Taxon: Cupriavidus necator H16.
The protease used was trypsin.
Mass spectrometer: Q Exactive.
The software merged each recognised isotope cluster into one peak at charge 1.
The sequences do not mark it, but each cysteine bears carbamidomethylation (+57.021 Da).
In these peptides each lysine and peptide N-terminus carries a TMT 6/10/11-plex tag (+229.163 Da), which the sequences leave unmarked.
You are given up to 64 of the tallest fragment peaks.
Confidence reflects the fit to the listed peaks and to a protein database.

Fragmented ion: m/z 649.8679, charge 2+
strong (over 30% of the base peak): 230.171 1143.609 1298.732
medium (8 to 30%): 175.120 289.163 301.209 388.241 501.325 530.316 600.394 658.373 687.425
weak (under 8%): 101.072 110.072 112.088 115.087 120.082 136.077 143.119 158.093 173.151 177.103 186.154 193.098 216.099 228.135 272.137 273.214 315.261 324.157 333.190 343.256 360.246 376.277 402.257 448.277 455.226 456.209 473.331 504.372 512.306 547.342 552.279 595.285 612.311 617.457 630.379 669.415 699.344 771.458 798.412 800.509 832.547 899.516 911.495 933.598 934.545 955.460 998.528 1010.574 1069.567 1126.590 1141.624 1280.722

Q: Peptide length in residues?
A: Length: 11 residues.

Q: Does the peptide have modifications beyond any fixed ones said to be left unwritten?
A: No modification to report.

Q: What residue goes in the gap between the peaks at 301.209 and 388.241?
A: Difference 87.032, in line with serine (S) (residue mass 87.032).

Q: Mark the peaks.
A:
112.088: immonium R-NH3
158.093: y1-NH3
175.120: y1
230.171: tag ion
272.137: y3-NH3
273.214: a1
289.163: y3
301.209: b1
324.157: int. PPE
360.246: a2
388.241: b2
473.331: a3
501.325: b3
595.285: y6-NH3
600.394: b4
612.311: y6
669.415: b5-H2O
687.425: b5
699.344: y7
798.412: y8
911.495: y9
998.528: y10
1010.574: b8
1298.732: p

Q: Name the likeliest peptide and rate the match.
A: ASIVSPPEGGR [confident]